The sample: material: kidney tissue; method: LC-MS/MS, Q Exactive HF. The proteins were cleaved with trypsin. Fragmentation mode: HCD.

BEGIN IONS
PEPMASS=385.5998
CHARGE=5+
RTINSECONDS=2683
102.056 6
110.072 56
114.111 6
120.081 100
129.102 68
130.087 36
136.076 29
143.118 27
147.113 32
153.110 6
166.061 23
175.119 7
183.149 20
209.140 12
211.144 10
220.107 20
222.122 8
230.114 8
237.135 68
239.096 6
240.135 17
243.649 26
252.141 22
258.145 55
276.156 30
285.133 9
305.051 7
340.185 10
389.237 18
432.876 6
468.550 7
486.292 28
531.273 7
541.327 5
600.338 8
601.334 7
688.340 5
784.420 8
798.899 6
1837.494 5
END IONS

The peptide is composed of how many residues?
Peptide length = 16 residues.

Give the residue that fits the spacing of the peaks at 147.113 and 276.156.
They sit 129.043 apart, and that matches glutamate (E) (residue mass 129.043).

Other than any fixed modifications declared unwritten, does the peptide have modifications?
None.

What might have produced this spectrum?
VHFFTQDHKPSNPLEK (99%)

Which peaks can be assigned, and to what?
mz,ion
120.081,imm(F)
237.135,b2
129.102,y1-H2O
110.072,imm(H)
258.145,y2-H2O
130.087,y1-NH3
147.113,y1
276.156,y2
486.292,y4
243.649,y4++
183.149,int(PL-CO)
389.237,y3
209.140,a2
211.144,int(PL)
340.185,int(PLE)
285.133,int(HF)
600.338,y5
230.114,int(TQ)
784.420,y7
531.273,b4
102.056,imm(E)

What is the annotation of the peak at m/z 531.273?
That's b4 at m/z 531.273, in other words the first 4 residues (VHFF), charge 1+.

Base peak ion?
Assignment for m/z 120.081: imm(F), i.e. the immonium ion of phenylalanine.

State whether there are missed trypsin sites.
There are none.